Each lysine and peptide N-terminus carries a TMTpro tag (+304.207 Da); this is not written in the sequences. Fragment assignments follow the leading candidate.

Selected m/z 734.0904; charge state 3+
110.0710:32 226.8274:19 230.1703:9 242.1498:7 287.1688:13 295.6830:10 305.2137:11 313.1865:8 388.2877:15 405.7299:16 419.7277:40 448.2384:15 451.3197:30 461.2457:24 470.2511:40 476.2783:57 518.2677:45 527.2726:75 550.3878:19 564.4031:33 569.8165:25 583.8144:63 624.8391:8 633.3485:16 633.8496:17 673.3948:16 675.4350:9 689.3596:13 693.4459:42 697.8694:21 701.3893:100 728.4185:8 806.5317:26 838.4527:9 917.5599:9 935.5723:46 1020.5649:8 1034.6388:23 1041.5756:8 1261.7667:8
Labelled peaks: 564.4031 y_2 +KI, 693.4459 y_3 +E, 806.5317 y_4 +I, 935.5723 y_5 +E, 1034.6388 y_6 +V, 1261.7667 y_8 +NL, 476.2783 b_2 +GN, 701.3893 b_4 +PQ, 838.4527 b_5 +H, 419.7277 b_5^2, 470.2511 b_6^2 +T, 527.2726 b_7^2 +N, 583.8144 b_8^2 +L, 633.3485 b_9^2 +V, 697.8694 b_10^2 +E, 675.4350 y_3-18, 917.5599 y_5-18, 673.3948 y_9-17^2, 461.2457 b_6-18^2, 518.2677 b_7-18^2, 624.8391 b_9-17^2, 689.3596 b_10-17^2, 728.4185 parent-17^3, 110.0710 Imm-H, 305.2137 whole tag, 633.8496 b_9^2+i
Peptide call: GNPQHTNLVEIEKI (prob. 99%)
Modified residues: only the fixed ones; Calculated monoisotopic mass: 2199.2509 Da; Cleavages seen: 10 of 13; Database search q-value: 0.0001; Order taken from the database: G1-N2, P3-Q4, K13-I14

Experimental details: Protein digestion was performed with trypsin. The data come from Orbitrap Fusion Lumos.